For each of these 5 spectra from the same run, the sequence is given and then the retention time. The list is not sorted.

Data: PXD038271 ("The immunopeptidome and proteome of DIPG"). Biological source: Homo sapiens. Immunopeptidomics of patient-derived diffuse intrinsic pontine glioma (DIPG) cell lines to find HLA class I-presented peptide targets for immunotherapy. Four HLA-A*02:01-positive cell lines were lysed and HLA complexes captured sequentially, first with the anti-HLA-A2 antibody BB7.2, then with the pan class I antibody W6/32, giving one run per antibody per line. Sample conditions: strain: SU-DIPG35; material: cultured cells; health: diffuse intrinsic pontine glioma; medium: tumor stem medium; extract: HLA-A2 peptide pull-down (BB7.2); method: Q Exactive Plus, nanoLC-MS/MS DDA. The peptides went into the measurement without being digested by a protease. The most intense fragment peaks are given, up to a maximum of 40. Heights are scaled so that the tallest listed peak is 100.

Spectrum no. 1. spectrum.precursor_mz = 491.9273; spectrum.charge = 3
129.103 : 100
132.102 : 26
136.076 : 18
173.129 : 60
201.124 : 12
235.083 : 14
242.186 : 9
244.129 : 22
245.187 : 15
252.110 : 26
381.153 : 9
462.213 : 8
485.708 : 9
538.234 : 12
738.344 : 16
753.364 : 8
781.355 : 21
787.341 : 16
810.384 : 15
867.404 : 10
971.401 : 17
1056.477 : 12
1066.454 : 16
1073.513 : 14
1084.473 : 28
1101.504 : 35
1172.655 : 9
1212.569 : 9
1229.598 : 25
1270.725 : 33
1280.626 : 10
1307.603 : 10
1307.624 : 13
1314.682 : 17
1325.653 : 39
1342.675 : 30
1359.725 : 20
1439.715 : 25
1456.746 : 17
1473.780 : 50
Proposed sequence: NHEKYDNSLKII
Confidence: very strong, 99%
Identified fragments:
* 132.102 = y1
* 245.187 = y2
* 1359.725 = y11
* 252.110 = b2
* 381.153 = b3
* 787.341 = b6
* 1101.504 = b9
* 1229.598 = b10
* 1342.675 = b11
* 235.083 = b2-NH3
* 485.708 = b8-H2O²⁺
* 1084.473 = b9-NH3
* 1212.569 = b10-NH3
* 1325.653 = b11-NH3
* 1314.682 = a11
* 1473.780 = prec
* 136.076 = imm. Y
Recorded at 38.5 min

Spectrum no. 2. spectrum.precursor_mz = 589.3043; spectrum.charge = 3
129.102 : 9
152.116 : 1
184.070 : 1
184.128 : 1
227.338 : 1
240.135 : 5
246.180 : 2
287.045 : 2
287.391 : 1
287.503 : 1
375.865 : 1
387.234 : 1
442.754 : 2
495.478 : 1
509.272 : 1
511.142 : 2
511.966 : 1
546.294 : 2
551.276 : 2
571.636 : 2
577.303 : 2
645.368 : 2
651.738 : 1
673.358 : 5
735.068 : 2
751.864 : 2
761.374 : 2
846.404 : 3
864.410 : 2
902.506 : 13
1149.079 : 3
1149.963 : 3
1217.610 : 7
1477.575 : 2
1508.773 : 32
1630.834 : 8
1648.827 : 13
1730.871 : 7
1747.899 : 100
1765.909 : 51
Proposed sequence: EKYKAEDEKQRDKV
Confidence: very strong, 99%
Identified fragments:
* 246.180 = y2
* 645.368 = y5
* 387.234 = y6²⁺
* 902.506 = y7
* 509.272 = y8²⁺
* 1217.610 = y10
* 673.358 = y11²⁺
* 1508.773 = y12
* 546.294 = y13³⁺
* 864.410 = b7
* 1648.827 = b13
* 442.754 = y7-H2O²⁺
* 240.135 = b2-H2O
* 846.404 = b7-H2O
* 751.864 = b12-H2O²⁺
* 1765.909 = prec
Recorded at 18.2 min

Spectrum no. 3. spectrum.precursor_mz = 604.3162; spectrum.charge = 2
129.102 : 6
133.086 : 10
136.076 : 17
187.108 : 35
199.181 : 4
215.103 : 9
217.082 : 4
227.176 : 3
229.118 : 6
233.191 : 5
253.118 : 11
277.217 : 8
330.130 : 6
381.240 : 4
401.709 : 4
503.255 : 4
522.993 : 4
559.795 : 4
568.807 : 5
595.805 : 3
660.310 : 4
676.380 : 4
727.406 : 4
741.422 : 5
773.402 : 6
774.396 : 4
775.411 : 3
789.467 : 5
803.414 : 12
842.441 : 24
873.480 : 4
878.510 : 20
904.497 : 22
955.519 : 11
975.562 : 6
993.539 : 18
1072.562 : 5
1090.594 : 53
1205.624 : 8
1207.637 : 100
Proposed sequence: DVDIRKDLYA
Confidence: very strong, 99%
Identified fragments:
* 253.118 = y2
* 878.510 = y7
* 993.539 = y8
* 215.103 = b2
* 330.130 = b3
* 727.406 = b6
* 842.441 = b7
* 955.519 = b8
* 559.795 = b9²⁺
* 187.108 = a2
* 595.805 = prec-NH3²⁺
* 1207.637 = prec
* 136.076 = imm. Y
Recorded at 46.1 min

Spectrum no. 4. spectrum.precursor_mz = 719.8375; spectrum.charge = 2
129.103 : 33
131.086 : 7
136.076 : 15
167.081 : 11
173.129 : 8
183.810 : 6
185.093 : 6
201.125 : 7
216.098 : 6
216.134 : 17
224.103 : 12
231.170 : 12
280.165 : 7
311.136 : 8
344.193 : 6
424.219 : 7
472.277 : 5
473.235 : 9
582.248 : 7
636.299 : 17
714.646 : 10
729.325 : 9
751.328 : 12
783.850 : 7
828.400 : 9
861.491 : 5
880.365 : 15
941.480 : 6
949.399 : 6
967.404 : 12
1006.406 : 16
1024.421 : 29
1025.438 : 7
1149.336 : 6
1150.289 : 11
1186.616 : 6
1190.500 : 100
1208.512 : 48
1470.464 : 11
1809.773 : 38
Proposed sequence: SKQEYDESGPSIV
Confidence: very strong, 99%
Identified fragments:
* 231.170 = y2
* 472.277 = y5
* 216.134 = b2
* 344.193 = b3
* 473.235 = b4
* 636.299 = b5
* 751.328 = b6
* 880.365 = b7
* 967.404 = b8
* 1024.421 = b9
* 1208.512 = b11
* 949.399 = b8-H2O
* 1006.406 = b9-H2O
* 1190.500 = b11-H2O
* 167.081 = internal PS-H2O
* 173.129 = internal SI-CO
* 185.093 = internal PS
* 201.125 = internal SI
* 136.076 = imm. Y
Recorded at 39.9 min

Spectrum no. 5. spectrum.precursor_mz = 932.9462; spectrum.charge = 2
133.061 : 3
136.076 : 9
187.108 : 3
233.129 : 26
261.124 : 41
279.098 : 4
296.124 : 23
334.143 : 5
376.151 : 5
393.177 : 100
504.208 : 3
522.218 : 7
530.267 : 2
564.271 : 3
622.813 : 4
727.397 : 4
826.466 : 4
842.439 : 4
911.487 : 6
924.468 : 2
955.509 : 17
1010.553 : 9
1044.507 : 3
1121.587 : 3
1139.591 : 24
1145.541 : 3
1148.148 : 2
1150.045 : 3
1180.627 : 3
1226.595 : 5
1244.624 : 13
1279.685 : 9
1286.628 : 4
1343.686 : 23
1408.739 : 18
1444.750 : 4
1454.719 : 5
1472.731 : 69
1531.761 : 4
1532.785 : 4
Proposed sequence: SVM(+15.99)PSPKVSDTVVEPYN
Confidence: very strong, 99%
Identified fragments:
* 133.061 = y1
* 296.124 = y2
* 393.177 = y3
* 522.218 = y4
* 1531.761 = y14
* 187.108 = b2
* 334.143 = b3
* 842.439 = b8
* 1044.507 = b10
* 1145.541 = b11
* 1244.624 = b12
* 622.813 = b12²⁺
* 1343.686 = b13
* 1472.731 = b14
* 279.098 = y2-NH3
* 376.151 = y3-NH3
* 504.208 = y4-H2O
* 564.271 = b11-H2O²⁺
* 1180.627 = b12-CH4SO
* 1279.685 = b13-CH4SO
* 1408.739 = b14-CH4SO
* 1454.719 = b14-H2O
* 233.129 = internal PY-CO
* 261.124 = internal PY
* 136.076 = imm. Y
Recorded at 43.9 min